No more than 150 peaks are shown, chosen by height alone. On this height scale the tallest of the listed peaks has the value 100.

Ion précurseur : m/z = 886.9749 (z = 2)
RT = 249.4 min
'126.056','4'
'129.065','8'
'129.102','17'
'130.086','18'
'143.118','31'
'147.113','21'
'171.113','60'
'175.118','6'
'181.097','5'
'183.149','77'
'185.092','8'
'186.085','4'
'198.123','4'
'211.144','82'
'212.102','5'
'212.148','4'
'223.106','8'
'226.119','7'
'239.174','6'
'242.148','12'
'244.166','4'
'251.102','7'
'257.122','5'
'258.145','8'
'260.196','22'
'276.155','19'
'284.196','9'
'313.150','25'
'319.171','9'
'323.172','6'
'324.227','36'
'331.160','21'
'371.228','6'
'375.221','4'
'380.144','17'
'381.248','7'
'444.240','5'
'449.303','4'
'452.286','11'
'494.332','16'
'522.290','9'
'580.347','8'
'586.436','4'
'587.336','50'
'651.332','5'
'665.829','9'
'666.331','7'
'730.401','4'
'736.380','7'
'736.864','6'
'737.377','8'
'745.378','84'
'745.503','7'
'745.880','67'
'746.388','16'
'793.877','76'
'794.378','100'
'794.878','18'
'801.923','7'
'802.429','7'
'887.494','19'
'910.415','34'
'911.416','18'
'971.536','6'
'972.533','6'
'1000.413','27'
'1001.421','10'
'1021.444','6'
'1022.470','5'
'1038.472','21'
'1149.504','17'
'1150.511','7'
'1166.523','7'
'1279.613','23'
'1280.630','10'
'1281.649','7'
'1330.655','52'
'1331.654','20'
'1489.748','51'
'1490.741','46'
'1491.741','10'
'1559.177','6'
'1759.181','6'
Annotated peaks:
- 147.113: y1 +K
- 276.155: y2 +E
- 375.221: y3 +V
- 522.290: y4 +F
- 651.332: y5 +E
- 910.415: y8 +GSD
- 1038.472: y9 +Q
- 1166.523: y10 +Q
- 1279.613: y11 +I
- 1489.748: y13 +PI
- 745.378: y13++
- 801.923: y14++ +I
- 171.113: b2 +AV
- 284.196: b3 +I
- 381.248: b4 +P
- 494.332: b5 +I
- 129.102: y1-H2O
- 130.086: y1-NH3
- 258.145: y2-H2O
- 1021.444: y9-NH3
- 1149.504: y10-NH3
- 736.380: y13-H2O++
- 736.864: y13-NH3++
- 143.118: a2
- 324.227: IPI internal
- 452.286: PIIQ internal
- 580.347: PIIQQ internal
- 745.880: y13++ isotope
- 802.429: y14++ isotope
- 911.416: y8 isotope
- 1150.511: y10-NH3 isotope
- 1490.741: y13 isotope
- 1491.741: y13 2nd isotope
Interpretation: AVIPIIQQGSDEFVEK (confidence 99%)
Elemental formula: C80H129N19O26
Precursor error: -0.2 ppm
Share of listed intensity explained: 45%
Order not shown by the fragments: A1-V2, G9-D11

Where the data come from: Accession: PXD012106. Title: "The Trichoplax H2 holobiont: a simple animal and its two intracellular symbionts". The biological source of the sample is Trichoplax sp. H2. Experimental condition: material: whole animals. Digestion protease: trypsin. Acquisition details: instrument Q Exactive, fragmentation HCD.